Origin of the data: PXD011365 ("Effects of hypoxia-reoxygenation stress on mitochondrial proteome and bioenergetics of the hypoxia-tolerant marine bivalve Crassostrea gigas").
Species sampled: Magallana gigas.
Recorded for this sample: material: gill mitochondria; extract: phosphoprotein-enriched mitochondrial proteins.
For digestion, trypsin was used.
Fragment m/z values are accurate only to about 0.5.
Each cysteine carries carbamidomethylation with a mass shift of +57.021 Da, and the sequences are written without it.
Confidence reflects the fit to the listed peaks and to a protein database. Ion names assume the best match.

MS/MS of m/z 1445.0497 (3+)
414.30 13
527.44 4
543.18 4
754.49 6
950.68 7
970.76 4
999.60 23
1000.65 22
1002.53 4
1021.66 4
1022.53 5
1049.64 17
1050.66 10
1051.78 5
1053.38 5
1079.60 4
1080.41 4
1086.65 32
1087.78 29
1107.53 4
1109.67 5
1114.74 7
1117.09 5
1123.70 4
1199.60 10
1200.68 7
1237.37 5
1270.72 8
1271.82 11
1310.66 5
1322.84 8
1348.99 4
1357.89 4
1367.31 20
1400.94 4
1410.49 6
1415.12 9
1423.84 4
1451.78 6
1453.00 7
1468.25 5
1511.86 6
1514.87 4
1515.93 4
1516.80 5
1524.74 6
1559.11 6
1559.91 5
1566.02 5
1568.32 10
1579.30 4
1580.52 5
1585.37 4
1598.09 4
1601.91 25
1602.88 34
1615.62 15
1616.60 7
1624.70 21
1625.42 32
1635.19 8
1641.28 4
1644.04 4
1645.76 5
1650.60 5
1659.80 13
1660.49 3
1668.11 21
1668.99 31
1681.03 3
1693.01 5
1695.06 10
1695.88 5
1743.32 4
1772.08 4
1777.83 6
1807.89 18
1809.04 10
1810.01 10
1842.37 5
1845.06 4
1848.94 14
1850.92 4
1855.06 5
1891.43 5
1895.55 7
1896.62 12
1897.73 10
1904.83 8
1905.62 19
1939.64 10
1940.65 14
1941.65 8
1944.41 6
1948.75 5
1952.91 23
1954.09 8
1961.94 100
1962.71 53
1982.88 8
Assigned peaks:
414.30  y4
527.44  y5 +I
999.60  y9
1086.65  y10 +S
1199.60  y11 +L
1270.72  y12 +A
1514.87  y14 +DE
1601.91  y15 +S
754.49  b7
950.68  b9 +PV
1049.64  b10 +V
1322.84  b12 +CL
1451.78  b13 +E
1807.89  b16 +NEI
1123.70  b20++
1624.70  b29++
1668.11  b30++ +S
1615.62  b29-H2O++ or b29-NH3++
1050.66  b10 isotope
1200.68  y11 isotope
1515.93  y14 isotope
1809.04  b16 isotope
Call: SAIRDPNPVVCLENEIMYGSPFEISDEALSPDFLIPIGK (confidence 0.99)
Modifications: only the fixed ones
Error: -1.4 ppm
Intensity explained: 26%
Bonds covered: 15 of 38
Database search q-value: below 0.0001